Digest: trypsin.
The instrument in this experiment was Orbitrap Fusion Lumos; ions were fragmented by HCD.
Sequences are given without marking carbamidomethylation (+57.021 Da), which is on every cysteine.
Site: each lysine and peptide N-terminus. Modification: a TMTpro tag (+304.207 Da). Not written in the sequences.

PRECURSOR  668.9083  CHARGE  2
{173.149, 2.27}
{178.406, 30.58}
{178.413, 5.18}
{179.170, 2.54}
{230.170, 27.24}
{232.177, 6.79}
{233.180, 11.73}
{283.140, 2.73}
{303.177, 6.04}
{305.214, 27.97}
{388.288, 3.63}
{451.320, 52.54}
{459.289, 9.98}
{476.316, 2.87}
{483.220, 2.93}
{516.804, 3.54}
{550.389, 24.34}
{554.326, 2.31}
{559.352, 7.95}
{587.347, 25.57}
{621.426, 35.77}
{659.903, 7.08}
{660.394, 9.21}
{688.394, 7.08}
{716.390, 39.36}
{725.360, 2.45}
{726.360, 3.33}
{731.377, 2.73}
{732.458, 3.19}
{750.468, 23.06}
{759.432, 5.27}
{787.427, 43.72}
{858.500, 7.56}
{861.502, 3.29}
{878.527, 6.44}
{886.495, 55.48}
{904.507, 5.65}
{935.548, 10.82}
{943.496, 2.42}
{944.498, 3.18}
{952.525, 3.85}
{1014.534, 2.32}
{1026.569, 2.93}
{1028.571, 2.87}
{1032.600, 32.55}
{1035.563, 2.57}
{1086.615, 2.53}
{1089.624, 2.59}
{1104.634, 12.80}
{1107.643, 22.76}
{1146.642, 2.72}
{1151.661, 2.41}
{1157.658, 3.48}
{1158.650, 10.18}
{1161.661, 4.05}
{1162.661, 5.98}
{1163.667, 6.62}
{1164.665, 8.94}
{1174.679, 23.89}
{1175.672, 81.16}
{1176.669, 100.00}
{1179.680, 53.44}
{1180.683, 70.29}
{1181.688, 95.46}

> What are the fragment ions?
451.320 is y1 | 550.389 is y2 | 621.426 is y3 | 750.468 is y4 | 878.527 is y5 | 935.548 is y6 | 459.289 is b2 | 587.347 is b3 | 716.390 is b4 | 787.427 is b5 | 886.495 is b6 | 732.458 is y4-H2O | 861.502 is y5-NH3 | 559.352 is a3 | 688.394 is a4 | 759.432 is a5 | 858.500 is a6 | 659.903 is precursor-H2O^2 | 660.394 is precursor-NH3^2 | 305.214 is intact tag

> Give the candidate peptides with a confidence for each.
1. PGQEAVK: firm